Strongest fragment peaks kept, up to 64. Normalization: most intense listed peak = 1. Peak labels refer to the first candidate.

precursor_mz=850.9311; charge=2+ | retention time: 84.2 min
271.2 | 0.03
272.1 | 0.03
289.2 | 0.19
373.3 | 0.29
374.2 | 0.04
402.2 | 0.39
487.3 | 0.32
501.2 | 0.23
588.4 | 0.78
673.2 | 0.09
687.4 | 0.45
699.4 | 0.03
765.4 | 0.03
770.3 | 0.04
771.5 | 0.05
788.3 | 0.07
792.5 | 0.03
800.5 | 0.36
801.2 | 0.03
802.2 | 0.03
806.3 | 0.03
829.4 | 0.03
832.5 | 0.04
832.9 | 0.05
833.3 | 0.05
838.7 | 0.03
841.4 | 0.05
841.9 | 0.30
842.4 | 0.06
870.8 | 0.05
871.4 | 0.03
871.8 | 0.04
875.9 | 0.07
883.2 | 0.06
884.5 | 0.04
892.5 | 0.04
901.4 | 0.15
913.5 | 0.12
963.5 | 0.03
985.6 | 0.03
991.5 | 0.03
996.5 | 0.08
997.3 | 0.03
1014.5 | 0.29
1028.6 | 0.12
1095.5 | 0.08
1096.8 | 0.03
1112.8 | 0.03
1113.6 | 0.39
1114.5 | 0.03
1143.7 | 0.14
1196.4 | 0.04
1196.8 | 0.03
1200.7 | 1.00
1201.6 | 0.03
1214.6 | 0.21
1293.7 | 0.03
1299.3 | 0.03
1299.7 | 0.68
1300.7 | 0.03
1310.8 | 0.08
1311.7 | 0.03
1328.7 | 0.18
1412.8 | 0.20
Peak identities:
y11 1200.7
y5 588.4
y12 1299.7
y6 687.4
b3 402.2
b10 1113.6
y7 800.5
y4 487.3
precursor-H2O^2+ 841.9
b9 1014.5
y3 373.3
b4 501.2
b11 1214.6
y13 1412.8
b2 289.2
b12 1328.7
b8 901.4
y10 1143.7
y8 913.5
y9 1028.6
b6 673.2
b10-H2O 1095.5
b12-H2O 1310.8
b9-H2O 996.5
b7 788.3
b7-H2O 770.3
b2-NH3 272.1
b10 M+1 1114.5
b9-H2O M+1 997.3
b2-H2O 271.2
y11 M+1 1201.6
Candidate: C[Carbamidomethyl]QIVGDDLLVTNPTR
P(correct): 0.99
Modifications: carbamidomethylation on C1
Molecular formula: C71H121N21O25S
Explained intensity: 86%
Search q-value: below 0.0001
Residues whose order the peaks leave open: C1-Q2, P13-R15

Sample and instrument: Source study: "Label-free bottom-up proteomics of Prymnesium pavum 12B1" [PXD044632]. The sample is from Prymnesium parvum. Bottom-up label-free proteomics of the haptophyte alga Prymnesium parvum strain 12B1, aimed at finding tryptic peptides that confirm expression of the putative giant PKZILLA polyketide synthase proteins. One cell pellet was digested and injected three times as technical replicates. Cleaved with trypsin. Spectra were acquired by CID fragmentation; the instrument was Orbitrap Fusion. Fragment tolerance: 0.5 m/z.